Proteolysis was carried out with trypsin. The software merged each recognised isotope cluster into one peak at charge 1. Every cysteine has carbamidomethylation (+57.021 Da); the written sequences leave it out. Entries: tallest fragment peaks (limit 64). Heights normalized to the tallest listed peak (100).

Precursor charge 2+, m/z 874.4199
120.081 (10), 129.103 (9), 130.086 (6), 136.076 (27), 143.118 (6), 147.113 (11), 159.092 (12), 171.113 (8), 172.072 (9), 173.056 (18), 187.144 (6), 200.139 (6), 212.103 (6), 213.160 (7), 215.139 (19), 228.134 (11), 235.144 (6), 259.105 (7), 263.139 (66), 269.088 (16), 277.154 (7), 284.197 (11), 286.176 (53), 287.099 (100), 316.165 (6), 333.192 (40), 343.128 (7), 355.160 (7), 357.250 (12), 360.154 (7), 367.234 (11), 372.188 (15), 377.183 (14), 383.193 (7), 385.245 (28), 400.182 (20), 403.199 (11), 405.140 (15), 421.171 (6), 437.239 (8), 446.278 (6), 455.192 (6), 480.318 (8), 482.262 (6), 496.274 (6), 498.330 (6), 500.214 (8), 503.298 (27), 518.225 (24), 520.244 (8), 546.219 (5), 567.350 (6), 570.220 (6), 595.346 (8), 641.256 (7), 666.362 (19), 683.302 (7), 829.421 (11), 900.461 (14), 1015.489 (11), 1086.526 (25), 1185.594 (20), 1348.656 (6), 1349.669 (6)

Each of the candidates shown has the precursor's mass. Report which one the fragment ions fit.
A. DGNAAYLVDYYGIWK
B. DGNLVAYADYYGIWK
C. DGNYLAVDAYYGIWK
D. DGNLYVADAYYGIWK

DGNLYVADAYYGIWK, candidate D. b and y ions that find a matching peak: 8 for A, 11 for B, 11 for C and 14 for D.

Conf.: 99%
What each peak is: y1-H2O = 129.103, y1-NH3 = 130.086, immonium Y = 136.076, int VA-CO = 143.118, y1 = 147.113, immonium W = 159.092, int VA = 171.113, int GN = 172.072, b2 = 173.056, int NL-CO = 200.139, int NL = 228.134, int YV-CO = 235.144, a3 = 259.105, int YV = 263.139, b3-H2O = 269.088, int LY = 277.154, b3 = 287.099, y2-NH3 = 316.165, y2 = 333.192, a4 = 372.188, b4 = 400.182, int ADAY = 421.171, y3 = 446.278, int AYYG = 455.192, y4 = 503.298, b5-NH3 = 546.219, y5 = 666.362, y6 = 829.421, y7 = 900.461, y8 = 1015.489, y9 = 1086.526, y10 = 1185.594, y11 = 1348.656, y11 iso1 = 1349.669